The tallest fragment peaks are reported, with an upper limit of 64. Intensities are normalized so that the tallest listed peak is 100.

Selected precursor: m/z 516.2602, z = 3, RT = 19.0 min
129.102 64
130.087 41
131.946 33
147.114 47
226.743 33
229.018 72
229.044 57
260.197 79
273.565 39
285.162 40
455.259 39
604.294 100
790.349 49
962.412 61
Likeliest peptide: KKSIQGDGEGDGDLK - 90%
Elemental formula: C63H107N19O26; Intensity explained: 58%; Bond coverage: 6 of 14; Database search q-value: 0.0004; Protein's organism: Homo sapiens; Neutral mass: 1545.759 Da; Residues whose order the peaks leave open: S3-Q5, G6-D7, G8-E9, G10-D13
Explained peaks:
m/z 129.102: b2++
m/z 130.087: y1-NH3+
m/z 147.114: y1+
m/z 260.197: y2+
m/z 604.294: y6+
m/z 790.349: y8+
m/z 962.412: y10+

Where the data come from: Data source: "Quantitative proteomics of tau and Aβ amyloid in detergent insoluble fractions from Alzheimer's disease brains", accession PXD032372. Species sampled: Homo sapiens. Conditions of this sample: material: frontal cortex; clinical group: Alzheimer's disease. Cleavage enzyme: Lys-N. How were the spectra acquired? On Orbitrap Eclipse, using HCD.